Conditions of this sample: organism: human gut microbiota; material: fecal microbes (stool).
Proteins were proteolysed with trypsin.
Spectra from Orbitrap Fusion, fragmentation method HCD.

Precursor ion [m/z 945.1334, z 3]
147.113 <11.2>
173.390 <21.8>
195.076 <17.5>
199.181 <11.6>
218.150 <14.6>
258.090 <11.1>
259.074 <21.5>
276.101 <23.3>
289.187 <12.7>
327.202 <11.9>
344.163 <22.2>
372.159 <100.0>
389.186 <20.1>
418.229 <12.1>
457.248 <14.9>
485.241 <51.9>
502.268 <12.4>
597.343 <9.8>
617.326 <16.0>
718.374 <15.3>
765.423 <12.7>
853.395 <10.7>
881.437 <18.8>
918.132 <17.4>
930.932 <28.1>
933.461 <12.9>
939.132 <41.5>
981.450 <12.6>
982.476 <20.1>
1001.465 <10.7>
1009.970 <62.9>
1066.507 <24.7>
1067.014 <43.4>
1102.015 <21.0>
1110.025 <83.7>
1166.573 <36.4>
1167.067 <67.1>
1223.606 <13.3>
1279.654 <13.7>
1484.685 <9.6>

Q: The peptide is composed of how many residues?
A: 26 amino acid residues.

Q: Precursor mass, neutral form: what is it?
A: 2832.378 Da, found by subtracting 1.00728 from the m/z and multiplying the difference by 3.

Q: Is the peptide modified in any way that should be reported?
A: Yep: oxidation on M2.

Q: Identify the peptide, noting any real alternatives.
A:
#1 QM[Oxidation]LLLSLGTGTNSEFDKTYTAQEAAK: near certain, 99%

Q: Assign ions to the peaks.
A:
- y1, 147.113
- y2, 218.150
- y3, 289.187
- y4, 418.229
- y6, 617.326
- y7, 718.374
- y8, 881.437
- y9, 982.476
- y17 2+, 930.932
- y18 2+, 981.450
- y19 2+, 1009.970
- y20 2+, 1066.507
- y21 2+, 1110.025
- y22 2+, 1166.573
- y24 2+, 1279.654
- b2, 276.101
- b3, 389.186
- b4, 502.268
- y13-NH3, 1484.685
- y19-NH3 2+, 1001.465
- b2-H2O, 258.090
- b2-NH3, 259.074
- b3-NH3, 372.159
- b4-NH3, 485.241
- b5-H2O, 597.343
- p-H2O 3+, 939.132
- y20 2+ isotope, 1067.014
- y22 2+ isotope, 1167.067